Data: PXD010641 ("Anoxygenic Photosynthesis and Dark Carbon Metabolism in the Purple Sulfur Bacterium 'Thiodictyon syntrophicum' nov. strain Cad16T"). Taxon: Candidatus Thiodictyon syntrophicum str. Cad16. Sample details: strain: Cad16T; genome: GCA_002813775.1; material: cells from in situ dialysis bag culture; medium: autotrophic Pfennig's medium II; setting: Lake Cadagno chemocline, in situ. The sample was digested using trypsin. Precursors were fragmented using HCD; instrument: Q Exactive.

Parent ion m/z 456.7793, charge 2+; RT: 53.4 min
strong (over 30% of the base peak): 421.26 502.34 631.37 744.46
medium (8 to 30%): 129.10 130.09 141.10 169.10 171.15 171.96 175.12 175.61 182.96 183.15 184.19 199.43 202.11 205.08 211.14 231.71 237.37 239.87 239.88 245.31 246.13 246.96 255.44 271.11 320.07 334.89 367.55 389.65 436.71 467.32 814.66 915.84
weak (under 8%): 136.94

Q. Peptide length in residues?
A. 8 residues.

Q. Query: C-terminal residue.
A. The residue is arginine (R).

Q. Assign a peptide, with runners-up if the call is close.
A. APLETLLR
Match confidence: 99%

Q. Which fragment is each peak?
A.
- y6, 744.46
- y5, 631.37
- y7^2+, 421.26
- y4, 502.34
- int PL-CO, 183.15
- b2, 169.10
- a2, 141.10
- int PL, 211.14
- y1, 175.12

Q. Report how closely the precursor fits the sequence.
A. A theoretical m/z of 456.7793 puts the error at 0.0 ppm.

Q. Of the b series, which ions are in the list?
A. b2.

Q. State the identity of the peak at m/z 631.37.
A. The signal at m/z 631.37 is annotated y5: the last 5 residues (ETLLR), charge 1+.

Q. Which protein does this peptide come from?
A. Uncharacterized protein (THSYN_15795, A0A2K8U9J8), residues 536 to 543.